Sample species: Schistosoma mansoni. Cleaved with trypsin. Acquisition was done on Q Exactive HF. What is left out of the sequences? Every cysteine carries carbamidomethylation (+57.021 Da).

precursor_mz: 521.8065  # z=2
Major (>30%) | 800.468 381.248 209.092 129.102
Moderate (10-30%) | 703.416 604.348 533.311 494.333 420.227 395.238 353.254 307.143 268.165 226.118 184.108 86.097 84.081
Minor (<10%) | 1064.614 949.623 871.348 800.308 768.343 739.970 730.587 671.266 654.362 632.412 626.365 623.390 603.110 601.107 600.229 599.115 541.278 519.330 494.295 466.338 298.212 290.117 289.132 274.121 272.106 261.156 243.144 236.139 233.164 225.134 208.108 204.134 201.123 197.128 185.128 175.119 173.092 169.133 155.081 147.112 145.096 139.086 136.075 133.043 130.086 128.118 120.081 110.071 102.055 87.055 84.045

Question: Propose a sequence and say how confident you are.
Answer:
1. NKPVALICK (0.99)

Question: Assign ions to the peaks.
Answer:
84.081  imm K-NH3
86.097  imm L/I
87.055  a1
129.102  y1-H2O
130.086  y1-NH3
133.043  imm C(cam)
147.112  y1
225.134  b2-H2O
226.118  b2-NH3
243.144  b2
268.165  int PVA
289.132  y2-H2O
290.117  y2-NH3
298.212  int ALI
307.143  y2
381.248  int PVAL
420.227  y3
494.333  int PVALI
533.311  y4
604.348  y5
623.390  b6
654.362  int PVALIC
703.416  y6
800.468  y7

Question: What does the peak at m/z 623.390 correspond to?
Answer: m/z 623.390 is identified as b6, representing the first 6 residues (NKPVAL), charge 1+.

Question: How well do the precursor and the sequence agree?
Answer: Calculation gives m/z 521.8075, hence an error of -2.0 ppm.

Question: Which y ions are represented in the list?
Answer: y1, y2, y3, y4, y5, y6 and y7.

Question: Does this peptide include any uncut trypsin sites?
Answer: No site was missed.